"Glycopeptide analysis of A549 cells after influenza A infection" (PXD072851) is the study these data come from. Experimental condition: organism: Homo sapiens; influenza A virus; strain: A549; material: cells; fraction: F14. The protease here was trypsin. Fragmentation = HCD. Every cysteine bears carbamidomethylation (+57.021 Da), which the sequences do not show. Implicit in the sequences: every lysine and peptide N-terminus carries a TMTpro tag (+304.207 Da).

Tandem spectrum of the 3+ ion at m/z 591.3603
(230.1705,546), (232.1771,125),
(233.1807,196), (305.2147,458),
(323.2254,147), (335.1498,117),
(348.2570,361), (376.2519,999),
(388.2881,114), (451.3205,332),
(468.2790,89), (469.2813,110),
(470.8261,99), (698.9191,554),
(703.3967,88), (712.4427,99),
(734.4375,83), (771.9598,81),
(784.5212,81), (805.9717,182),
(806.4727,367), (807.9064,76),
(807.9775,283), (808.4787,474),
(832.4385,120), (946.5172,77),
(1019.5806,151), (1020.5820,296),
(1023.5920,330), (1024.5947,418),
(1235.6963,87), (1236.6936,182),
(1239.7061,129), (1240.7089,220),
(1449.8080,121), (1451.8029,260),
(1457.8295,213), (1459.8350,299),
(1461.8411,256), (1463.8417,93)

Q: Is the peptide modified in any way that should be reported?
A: Negative.

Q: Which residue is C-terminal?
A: Lysine, K.

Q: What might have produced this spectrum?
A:
  APTEEGKK [90%]

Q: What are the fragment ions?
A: b(1) (376.25); y(7)++ (698.92); tag ion (305.21); a(1) (348.26); y(1) (451.32); b(5) (832.44); y(3)++ (470.83); b(4) (703.40); internal PTEEGK (946.52)